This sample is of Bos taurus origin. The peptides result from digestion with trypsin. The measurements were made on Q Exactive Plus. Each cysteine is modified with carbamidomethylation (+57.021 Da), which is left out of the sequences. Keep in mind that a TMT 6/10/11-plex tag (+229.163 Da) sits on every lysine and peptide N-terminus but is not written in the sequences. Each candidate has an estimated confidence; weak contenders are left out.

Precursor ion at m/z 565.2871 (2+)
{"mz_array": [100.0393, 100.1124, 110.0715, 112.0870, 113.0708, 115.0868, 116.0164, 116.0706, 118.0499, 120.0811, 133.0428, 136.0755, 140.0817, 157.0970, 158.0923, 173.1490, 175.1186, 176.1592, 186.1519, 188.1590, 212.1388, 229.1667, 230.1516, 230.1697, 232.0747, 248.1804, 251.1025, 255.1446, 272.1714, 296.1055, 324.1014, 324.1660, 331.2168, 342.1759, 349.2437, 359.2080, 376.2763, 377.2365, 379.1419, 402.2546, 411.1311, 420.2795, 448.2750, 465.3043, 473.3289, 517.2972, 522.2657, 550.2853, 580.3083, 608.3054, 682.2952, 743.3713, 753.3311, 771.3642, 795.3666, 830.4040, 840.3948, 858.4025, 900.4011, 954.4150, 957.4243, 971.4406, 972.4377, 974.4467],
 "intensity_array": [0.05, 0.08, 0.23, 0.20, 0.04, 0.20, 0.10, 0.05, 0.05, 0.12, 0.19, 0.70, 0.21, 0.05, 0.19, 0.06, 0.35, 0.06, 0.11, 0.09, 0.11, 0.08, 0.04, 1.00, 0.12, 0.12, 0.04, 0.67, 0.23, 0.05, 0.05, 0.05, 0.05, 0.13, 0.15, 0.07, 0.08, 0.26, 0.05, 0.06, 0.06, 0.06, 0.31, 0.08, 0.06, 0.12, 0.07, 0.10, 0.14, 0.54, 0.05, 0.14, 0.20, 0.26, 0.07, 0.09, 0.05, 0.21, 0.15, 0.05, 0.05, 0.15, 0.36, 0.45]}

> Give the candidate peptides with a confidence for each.
1) FACYSPR 0.99

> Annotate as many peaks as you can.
[(112.09, "imm. R-NH3"), (120.08, "imm. F"), (133.04, "imm. C(cam)"), (136.08, "imm. Y"), (158.09, "y(1)-NH3"), (175.12, "y(1)"), (230.17, "tag ion"), (232.07, "int AC"), (251.10, "int YS"), (255.14, "y(2)-NH3"), (272.17, "y(2)"), (296.11, "int CY-CO"), (324.10, "int CY"), (342.18, "y(3)-NH3"), (349.24, "a(1)"), (359.21, "y(3)"), (377.24, "b(1)"), (411.13, "int CYS"), (420.28, "a(2)"), (448.28, "b(2)"), (522.27, "y(4)"), (580.31, "a(3)"), (608.31, "b(3)"), (682.30, "y(5)"), (743.37, "a(4)"), (753.33, "y(6)"), (771.36, "b(4)"), (830.40, "a(5)"), (840.39, "b(5)-H2O"), (858.40, "b(5)")]